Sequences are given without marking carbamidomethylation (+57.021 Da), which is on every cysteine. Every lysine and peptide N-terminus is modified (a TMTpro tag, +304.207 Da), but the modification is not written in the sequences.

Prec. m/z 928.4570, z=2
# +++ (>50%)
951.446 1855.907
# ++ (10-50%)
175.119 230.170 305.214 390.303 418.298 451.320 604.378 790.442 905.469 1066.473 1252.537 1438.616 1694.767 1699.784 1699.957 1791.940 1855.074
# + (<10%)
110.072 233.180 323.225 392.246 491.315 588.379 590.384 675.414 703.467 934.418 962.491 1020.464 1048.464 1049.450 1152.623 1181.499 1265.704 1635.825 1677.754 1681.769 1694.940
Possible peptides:
1. LWADN[Deamidated]GVQACFNR (99%)
Modified residues: deamidation on N5; Formula: C75[13C]7H123N21[15N]2O24S; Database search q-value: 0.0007; Protein's organism: Python bivittatus; Measured neutral mass: 1854.899 Da
Peaks accounted for: y1 at 175.12, cleaved tag at 305.21, a1 at 390.30, b1 at 418.30, b2 at 604.38, b3 at 675.41, b4 at 790.44, b5 at 905.47, y8-NH3 at 934.42, y8 at 951.45, b6 at 962.49, y9-NH3 at 1049.45, y9 at 1066.47, y10 at 1181.50, y11 at 1252.54, y12 at 1438.62, parent at 1855.91

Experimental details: Sample origin: Python bivittatus. Sample details: material: heart ventricle tissue; mixed: pooled feeding timepoints (TMT multiplex). Protease for the digest: trypsin. MS/MS acquired on Q Exactive HF-X. Multiply charged fragments may be listed at their singly charged m/z, since the data were charge-deconvoluted.